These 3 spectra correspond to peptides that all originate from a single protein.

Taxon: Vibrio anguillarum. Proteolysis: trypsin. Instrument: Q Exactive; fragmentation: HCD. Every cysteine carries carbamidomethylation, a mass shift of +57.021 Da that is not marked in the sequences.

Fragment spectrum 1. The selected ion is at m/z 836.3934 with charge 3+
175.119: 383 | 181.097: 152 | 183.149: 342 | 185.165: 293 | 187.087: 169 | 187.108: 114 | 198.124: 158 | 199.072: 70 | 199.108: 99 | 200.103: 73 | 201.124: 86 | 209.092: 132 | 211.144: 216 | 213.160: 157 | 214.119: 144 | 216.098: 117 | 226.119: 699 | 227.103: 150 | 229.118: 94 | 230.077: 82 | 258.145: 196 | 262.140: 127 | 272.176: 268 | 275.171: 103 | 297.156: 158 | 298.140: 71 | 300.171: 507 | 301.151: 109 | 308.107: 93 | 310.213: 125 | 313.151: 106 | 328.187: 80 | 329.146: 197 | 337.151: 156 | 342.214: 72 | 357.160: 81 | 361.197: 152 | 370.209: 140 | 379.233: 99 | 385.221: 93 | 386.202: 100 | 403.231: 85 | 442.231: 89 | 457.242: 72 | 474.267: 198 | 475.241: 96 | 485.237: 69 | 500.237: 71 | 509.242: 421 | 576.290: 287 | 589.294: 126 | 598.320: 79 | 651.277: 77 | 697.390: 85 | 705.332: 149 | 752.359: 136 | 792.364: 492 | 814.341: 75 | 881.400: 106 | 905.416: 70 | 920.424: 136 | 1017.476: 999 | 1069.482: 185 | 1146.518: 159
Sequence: VLDGGVGVFCGSGGVEPQSETNWR
Confidence: 99%
Fragment matches: y1 at 175.119, a2 at 185.165, b2 at 213.160, internal GGV at 214.119, internal DGG at 230.077, internal SGGV at 301.151, internal PQS at 313.151, b3 at 328.187, internal DGGV at 329.146, y2 at 361.197, b5 at 442.231, y3 at 475.241, y8-18^2 at 500.237, y8^2 at 509.242, y4 at 576.290, b7 at 598.320, b8 at 697.390, y5 at 705.332, y6 at 792.364, y7 at 920.424, y8 at 1017.476, y9 at 1146.518

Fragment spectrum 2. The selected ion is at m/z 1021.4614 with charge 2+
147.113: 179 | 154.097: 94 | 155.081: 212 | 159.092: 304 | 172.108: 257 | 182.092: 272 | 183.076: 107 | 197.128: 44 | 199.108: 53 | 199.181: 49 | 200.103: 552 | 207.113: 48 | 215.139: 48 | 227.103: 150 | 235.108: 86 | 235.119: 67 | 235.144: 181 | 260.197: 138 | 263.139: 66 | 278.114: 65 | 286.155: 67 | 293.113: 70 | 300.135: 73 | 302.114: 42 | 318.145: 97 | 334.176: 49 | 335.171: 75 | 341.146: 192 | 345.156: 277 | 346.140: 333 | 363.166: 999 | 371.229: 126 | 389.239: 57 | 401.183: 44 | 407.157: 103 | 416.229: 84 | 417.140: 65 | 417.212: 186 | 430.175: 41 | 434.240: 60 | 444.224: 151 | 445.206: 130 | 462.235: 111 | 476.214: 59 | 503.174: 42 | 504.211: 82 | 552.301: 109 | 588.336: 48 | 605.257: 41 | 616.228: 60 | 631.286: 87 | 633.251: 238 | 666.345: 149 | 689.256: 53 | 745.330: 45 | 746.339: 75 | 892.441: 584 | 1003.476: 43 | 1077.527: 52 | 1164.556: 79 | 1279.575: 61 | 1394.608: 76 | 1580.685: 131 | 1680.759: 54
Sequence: QAYVWDDSGQPENYEIK
Confidence: 99%
Fragment matches: y1 at 147.113, immonium W at 159.092, a2 at 172.108, b2-18 at 182.092, b2-17 at 183.076, internal PE-28 at 199.108, b2 at 200.103, internal AY-28 at 207.113, internal PE at 227.103, internal AY at 235.108, internal YV-28 at 235.144, y2 at 260.197, internal YV at 263.139, internal NY at 278.114, internal VW at 286.155, internal YE at 293.113, internal WD at 302.114, internal AYV at 334.176, a3 at 335.171, internal PEN at 341.146, b3-18 at 345.156, b3-17 at 346.140, b3 at 363.166, y3-18 at 371.229, y3 at 389.239, internal VWD at 401.183, internal ENY at 407.157, internal WDD at 417.140, a4 at 434.240, b4-18 at 444.224, b4-17 at 445.206, b4 at 462.235, internal PENY at 504.211, y4 at 552.301, b5-17 at 631.286, internal PENYE at 633.251, y5 at 666.345, b6-18 at 745.330, internal PENYEI at 746.339, y7 at 892.441, y8-17 at 1003.476, y9 at 1077.527, y10 at 1164.556, y11 at 1279.575, y12 at 1394.608, y13 at 1580.685

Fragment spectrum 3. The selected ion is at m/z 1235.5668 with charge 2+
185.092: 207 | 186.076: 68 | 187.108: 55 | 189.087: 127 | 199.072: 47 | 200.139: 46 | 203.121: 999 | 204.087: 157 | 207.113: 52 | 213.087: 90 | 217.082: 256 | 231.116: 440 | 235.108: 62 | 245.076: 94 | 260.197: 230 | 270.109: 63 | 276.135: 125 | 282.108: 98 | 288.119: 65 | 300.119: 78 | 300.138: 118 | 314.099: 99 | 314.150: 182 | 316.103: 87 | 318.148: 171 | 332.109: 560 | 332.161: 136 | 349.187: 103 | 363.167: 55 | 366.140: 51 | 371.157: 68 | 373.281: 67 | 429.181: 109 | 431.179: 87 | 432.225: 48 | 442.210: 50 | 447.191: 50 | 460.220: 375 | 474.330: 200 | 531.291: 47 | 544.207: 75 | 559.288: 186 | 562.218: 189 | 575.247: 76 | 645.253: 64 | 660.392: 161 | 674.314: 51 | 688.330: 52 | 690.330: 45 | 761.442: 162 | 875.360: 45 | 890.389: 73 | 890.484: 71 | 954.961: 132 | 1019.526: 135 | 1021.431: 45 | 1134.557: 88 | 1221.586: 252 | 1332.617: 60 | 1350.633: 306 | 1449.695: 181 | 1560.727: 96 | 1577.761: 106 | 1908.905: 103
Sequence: MVSEDPSFQVESDEETGETILK
Confidence: 99%
Fragment matches: internal PS at 185.092, internal VS at 187.108, internal SE-28 at 189.087, internal SE-18 at 199.072, a2 at 203.121, internal SF-28 at 207.113, internal DP at 213.087, internal SE at 217.082, b2 at 231.116, internal SF at 235.108, internal ED at 245.076, y2 at 260.197, internal ETG-18 at 270.109, internal FQ at 276.135, internal DPS-18 at 282.108, internal ETG at 288.119, internal DPS at 300.119, b3-18 at 300.138, internal SED-18 at 314.099, internal PSF-18 at 314.150, b3 at 318.148, internal SED at 332.109, internal PSF at 332.161, internal SFQ at 363.167, y3 at 373.281, b4-18 at 429.181, internal VSED at 431.179, b4 at 447.191, internal PSFQ at 460.220, y4 at 474.330, b5-18 at 544.207, internal PSFQV at 559.288, b5 at 562.218, y6 at 660.392, internal PSFQVE at 688.330, y7 at 761.442, b8-18 at 875.360, y8 at 890.484, y17^2 at 954.961, y9 at 1019.526, b9 at 1021.431, y10 at 1134.557, y11 at 1221.586, y12-18 at 1332.617, y12 at 1350.633, y13 at 1449.695, y14-17 at 1560.727, y14 at 1577.761, y17 at 1908.905

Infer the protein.
Elongation factor G (fusA, A0A191W5W9).

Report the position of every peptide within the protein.
VLDGGVGVFCGSGGVEPQSETNWR (95-118), QAYVWDDSGQPENYEIK (179-195), MVSEDPSFQVESDEETGETILK (428-449).

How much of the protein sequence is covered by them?
They account for 63 of the protein's 697 residues (9%).